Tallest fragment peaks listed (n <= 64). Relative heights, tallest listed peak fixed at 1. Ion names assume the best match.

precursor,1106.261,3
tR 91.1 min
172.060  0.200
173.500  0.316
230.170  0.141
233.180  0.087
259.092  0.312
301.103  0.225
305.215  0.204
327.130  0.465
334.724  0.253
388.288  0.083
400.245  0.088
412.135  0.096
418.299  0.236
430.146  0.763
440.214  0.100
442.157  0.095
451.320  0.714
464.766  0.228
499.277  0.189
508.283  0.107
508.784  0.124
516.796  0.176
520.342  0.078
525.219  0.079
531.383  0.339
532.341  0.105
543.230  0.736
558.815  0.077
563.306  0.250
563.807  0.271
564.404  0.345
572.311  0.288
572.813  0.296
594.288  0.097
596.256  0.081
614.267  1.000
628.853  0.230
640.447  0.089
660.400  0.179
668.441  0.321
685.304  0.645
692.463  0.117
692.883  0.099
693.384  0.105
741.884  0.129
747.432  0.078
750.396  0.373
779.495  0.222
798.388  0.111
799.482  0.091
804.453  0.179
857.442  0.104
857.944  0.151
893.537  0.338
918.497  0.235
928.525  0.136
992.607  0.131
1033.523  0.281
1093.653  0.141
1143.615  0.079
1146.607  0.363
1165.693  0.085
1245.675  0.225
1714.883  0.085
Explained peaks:
451.320	y1
564.404	y2
692.463	y3
779.495	y4
893.537	y5
992.607	y6
1093.653	y7
418.299	b1
531.383	b2
668.441	b3
334.724	b3^2
799.482	b4
400.245	b4^2
928.525	b5
464.766	b5^2
508.283	b6^2
1143.615	b7
572.311	b7^2
628.853	b8^2
692.883	b9^2
750.396	b10^2
857.442	b12^2
499.277	b6-H2O^2
563.306	b7-H2O^2
741.884	b10-NH3^2
640.447	a3
327.130	DPGG internal
440.214	PGGDL internal
305.215	tag ion
508.784	b6^2 iso1
563.807	b7-H2O^2 iso1
572.813	b7^2 iso1
693.384	b9^2 iso1
857.944	b12^2 iso1
ID: [+304.2071]-LLHMESQLQDVDPGGDLATVNSQLK[+304.2071], secure
Mods: a TMTpro tag on the N-terminus and a TMTpro tag on K25
Elemental formula: C131[13C]14H240N34[15N]4O47S
Intensity explained: 50%
Bond coverage: 18 of 24
Observed mass: 3315.761 Da
Stretches of unproven order: V11-D12, P13-A18

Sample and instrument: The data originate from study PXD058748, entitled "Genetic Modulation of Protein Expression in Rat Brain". Organism: Rattus norvegicus. Conditions of this sample: material: whole brain. Peptides were produced with trypsin as the protease. Instrument: Orbitrap Fusion, HCD.